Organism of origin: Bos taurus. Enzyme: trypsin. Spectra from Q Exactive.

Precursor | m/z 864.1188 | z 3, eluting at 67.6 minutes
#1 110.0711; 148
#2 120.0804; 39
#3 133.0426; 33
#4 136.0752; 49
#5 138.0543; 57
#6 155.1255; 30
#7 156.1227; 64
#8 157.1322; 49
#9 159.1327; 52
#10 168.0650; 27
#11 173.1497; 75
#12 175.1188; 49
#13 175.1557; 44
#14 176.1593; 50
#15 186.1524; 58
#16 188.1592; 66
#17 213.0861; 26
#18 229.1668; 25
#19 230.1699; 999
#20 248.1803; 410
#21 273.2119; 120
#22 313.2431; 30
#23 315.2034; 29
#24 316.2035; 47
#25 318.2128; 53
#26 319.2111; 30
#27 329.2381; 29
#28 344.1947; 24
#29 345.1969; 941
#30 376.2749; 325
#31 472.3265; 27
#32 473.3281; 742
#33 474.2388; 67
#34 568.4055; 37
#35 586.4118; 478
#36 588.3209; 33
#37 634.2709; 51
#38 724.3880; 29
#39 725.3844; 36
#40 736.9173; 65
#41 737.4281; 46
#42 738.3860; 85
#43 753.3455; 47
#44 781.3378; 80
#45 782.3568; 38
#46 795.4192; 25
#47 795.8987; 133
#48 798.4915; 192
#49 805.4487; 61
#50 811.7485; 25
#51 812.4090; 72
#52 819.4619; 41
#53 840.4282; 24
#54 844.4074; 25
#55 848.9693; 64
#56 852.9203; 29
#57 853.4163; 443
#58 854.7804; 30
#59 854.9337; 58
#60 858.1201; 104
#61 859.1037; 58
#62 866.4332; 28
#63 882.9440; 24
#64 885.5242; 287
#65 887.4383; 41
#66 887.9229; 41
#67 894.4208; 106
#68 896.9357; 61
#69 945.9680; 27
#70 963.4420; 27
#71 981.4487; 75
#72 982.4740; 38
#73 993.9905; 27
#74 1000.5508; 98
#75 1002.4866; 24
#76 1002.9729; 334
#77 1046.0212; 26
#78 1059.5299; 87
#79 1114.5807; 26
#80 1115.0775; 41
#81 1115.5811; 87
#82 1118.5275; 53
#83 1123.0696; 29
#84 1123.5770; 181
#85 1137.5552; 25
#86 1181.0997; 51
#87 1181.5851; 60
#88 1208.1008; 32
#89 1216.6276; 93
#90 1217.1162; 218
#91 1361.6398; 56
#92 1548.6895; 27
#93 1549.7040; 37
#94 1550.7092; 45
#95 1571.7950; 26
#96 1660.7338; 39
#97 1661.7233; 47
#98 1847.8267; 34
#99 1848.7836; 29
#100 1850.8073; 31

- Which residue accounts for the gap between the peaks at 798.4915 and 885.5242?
  Subtraction gives 87.0327, which matches the residue mass of serine (S) (87.0320).

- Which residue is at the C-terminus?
  K, lysine.

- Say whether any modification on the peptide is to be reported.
  Yes, specifically a TMT 6/10/11-plex tag on the N-terminus, deamidation on N1, carbamidomethylation on C3, a TMT 6/10/11-plex tag on K8 and a TMT 6/10/11-plex tag on K16.

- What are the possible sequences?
  [TMT6plex]-N[Deamidated]EC[Carbamidomethyl]FLSHK[TMT6plex]DDSPDLPK[TMT6plex]
Confidence: 99%
Close rivals: none

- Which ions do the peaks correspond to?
  110.0711 immonium H; 120.0804 immonium F; 133.0426 immonium C(cam); 213.0861 int(PD); 230.1699 cleaved tag; 345.1969 b1; 376.2749 y1; 473.3281 y2; 474.2388 b2; 568.4055 y3-H2O; 586.4118 y3; 588.3209 int(K[TMT6plex]DD); 634.2709 b3; 736.9173 y9++; 738.3860 b8++; 753.3455 a4; 781.3378 b4; 795.8987 b9++; 798.4915 y5; 805.4487 y10++; 844.4074 b10-H2O++; 848.9693 y11++; 853.4163 b10++; 858.1201 p-H2O+++; 866.4332 a5; 885.5242 y6; 887.9229 b11-H2O++; 894.4208 b5; 896.9357 b11++; 963.4420 b6-H2O; 981.4487 b6; 1000.5508 y7; 1002.9729 b13++; 1114.5807 y15-H2O++; 1115.0775 y15-NH3++; 1115.5811 y8; 1123.5770 y15++

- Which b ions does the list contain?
  b1, b2, b3, b4, b5, b6, b8, b9, b10, b11 and b13.

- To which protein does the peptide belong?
  Albumin (ALB, P02769), residues 123 to 138.